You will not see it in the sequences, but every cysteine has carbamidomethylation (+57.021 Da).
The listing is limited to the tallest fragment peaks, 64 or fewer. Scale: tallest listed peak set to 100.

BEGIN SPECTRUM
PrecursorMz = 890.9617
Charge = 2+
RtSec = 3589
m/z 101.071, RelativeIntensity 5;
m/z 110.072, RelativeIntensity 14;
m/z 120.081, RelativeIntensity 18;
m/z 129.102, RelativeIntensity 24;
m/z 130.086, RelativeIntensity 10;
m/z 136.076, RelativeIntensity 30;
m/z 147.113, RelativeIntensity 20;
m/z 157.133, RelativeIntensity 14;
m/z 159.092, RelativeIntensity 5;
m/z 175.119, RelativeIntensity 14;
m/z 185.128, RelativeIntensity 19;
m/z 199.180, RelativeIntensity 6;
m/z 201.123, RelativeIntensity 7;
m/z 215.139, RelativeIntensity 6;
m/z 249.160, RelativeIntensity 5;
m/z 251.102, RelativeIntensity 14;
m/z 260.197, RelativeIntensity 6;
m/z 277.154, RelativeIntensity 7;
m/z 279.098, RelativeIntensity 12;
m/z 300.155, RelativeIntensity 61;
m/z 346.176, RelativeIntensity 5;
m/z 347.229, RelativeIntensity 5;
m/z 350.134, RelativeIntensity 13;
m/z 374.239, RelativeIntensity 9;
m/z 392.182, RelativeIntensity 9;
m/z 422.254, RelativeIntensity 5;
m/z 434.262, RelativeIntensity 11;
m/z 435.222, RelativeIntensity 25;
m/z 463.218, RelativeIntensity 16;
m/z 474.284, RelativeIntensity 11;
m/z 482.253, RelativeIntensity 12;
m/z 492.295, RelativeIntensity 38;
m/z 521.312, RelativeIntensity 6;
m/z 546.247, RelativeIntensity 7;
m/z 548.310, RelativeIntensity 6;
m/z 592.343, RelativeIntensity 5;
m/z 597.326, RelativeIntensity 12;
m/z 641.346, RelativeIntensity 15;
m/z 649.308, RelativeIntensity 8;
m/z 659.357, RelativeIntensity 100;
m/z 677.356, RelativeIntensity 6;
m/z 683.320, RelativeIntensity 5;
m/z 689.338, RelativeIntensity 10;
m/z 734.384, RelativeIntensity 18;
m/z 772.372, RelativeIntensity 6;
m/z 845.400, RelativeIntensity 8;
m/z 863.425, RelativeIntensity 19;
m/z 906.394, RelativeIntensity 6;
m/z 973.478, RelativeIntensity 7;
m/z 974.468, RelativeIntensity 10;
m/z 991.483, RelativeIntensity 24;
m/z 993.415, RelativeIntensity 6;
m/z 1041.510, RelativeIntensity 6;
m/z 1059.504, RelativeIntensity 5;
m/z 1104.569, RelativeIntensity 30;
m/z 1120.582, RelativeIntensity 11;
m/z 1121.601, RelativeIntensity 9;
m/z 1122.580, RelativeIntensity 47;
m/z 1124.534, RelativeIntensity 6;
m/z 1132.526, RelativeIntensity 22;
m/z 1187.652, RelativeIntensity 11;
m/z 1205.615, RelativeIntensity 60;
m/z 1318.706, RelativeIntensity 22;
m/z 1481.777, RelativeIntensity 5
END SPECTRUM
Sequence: LADYLTLQEHYSSLK
Conf.: 99%
Modified residues: none | Elemental formula: C81H125N19O26 | Calculated monoisotopic mass: 1779.9043 Da | Error: +2.5 ppm | Matched intensity: 56% | Backbone bonds with an ion: 13 of 14 | Protein match: Ornithine transcarbamylase, mitochondrial (OTC, P00480) | Residues the ladder does not order: L1-A2
Marked peaks: 101.071 immonium Q; 110.072 immonium H; 129.102 y1-H2O; 130.086 y1-NH3; 136.076 immonium Y; 147.113 y1; 157.133 a2; 185.128 b2; 201.123 int SL; 215.139 int LT; 249.160 int YL-CO; 251.102 int YS; 260.197 y2; 277.154 int YL; 279.098 int DY; 300.155 b3; 347.229 y3; 350.134 int ADY; 392.182 int DYL; 434.262 y4; 435.222 a4; 463.218 b4; 597.326 y5; 677.356 b6; 734.384 y6; 863.425 y7; 973.478 y8-H2O; 974.468 y8-NH3; 991.483 y8; 1104.569 y9; 1205.615 y10; 1318.706 y11; 1481.777 y12

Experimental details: Species of origin: Homo sapiens. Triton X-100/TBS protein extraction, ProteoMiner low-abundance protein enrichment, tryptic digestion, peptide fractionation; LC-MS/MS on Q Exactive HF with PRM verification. The sample: material: liver tissue; method: LC-MS/MS, Q Exactive HF. The fragmentation method was HCD.